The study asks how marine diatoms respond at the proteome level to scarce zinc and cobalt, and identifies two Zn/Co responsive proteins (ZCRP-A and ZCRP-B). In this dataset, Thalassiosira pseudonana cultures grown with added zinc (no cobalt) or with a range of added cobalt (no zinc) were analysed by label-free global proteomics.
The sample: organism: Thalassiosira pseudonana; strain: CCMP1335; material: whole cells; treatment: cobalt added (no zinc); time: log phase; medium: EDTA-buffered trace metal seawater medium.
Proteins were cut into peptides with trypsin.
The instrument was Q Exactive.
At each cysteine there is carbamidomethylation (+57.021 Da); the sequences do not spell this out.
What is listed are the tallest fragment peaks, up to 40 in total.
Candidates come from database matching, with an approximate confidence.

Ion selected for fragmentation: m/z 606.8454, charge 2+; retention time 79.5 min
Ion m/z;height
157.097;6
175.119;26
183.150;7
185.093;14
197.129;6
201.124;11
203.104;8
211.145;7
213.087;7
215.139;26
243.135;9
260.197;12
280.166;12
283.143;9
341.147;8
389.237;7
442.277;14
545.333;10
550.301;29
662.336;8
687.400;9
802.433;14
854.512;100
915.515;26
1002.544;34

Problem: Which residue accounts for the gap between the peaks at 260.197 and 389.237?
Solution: The gap amounts to 129.040; the matching residue is glutamate (E) at residue mass 129.043.

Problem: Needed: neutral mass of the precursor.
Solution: 1211.676 Da, obtained as 2 × (m/z − 1.00728).

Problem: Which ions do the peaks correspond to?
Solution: 260.197 y2 +LK; 389.237 y3 +E; 545.333 y5 +GV; 687.400 y7 +AA; 802.433 y8 +D; 915.515 y9 +L; 1002.544 y10 +S; 550.301 y11^2 +P; 211.145 b2 +IP; 280.166 b3-18; 183.150 a2

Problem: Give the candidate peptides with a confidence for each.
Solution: IPSLDAAGVELK
Reliability: 99%

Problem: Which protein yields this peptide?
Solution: NAD(P)-binding domain-containing protein (THAPSDRAFT_25787, B8CFY7, Thalassiosira pseudonana), residues 135 to 146.